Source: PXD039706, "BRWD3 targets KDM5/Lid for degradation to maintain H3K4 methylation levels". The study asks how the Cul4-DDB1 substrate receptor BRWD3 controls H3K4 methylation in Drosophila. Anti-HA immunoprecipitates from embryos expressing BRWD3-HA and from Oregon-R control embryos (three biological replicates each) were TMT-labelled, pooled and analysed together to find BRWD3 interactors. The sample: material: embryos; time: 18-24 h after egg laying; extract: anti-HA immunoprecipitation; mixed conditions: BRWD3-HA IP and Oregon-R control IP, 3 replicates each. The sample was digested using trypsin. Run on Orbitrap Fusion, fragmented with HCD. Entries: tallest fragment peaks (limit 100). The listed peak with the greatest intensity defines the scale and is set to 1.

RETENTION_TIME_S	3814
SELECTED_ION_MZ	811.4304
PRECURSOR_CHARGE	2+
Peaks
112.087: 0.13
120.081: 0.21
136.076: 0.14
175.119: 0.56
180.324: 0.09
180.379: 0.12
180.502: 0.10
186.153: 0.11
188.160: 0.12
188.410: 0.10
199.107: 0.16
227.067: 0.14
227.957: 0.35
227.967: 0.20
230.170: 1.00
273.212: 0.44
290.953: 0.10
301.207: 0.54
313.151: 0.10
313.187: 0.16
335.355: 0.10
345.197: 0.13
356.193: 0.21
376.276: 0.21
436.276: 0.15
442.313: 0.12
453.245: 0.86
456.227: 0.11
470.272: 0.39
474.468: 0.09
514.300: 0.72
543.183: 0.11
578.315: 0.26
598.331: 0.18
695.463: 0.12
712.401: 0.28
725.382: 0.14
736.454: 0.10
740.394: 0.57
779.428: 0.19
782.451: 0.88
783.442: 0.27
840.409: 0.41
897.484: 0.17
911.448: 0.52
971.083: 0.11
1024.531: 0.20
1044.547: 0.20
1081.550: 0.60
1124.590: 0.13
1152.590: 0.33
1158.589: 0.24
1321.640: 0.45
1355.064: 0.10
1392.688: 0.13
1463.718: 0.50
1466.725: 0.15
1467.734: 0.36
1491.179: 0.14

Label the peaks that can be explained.
175.119 (y1 +R), 470.272 (y4 +PPT), 598.331 (y6 +GA), 782.451 (y8 +AL), 897.484 (y9 +D), 1044.547 (y10 +F), 1158.589 (y11 +N), 301.207 (b1 +[TMT6plex]-A), 578.315 (b3 +YN), 725.382 (b4 +F), 840.409 (b5 +D), 911.448 (b6 +A), 1024.531 (b7 +L), 1081.550 (b8 +G), 1152.590 (b9 +A), 356.193 (y3-NH3), 453.245 (y4-NH3), 273.212 (a1), 436.276 (a2), 1124.590 (a9), 199.107 (internal PT), 313.187 (internal ALGA), 112.087 (R-NH3 immonium), 120.081 (F immonium), 136.076 (Y immonium), 230.170 (cleaved tag)

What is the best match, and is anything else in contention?
[TMT6plex]-AYNFDALGAPPTR
Chance of being right: 99%

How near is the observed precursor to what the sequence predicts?
m/z (calc) = 811.4304; error = 0.0 ppm.

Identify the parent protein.
Phenylalanine--tRNA ligase alpha subunit (alpha-PheRS, Q9W3J5), residues 208 to 220.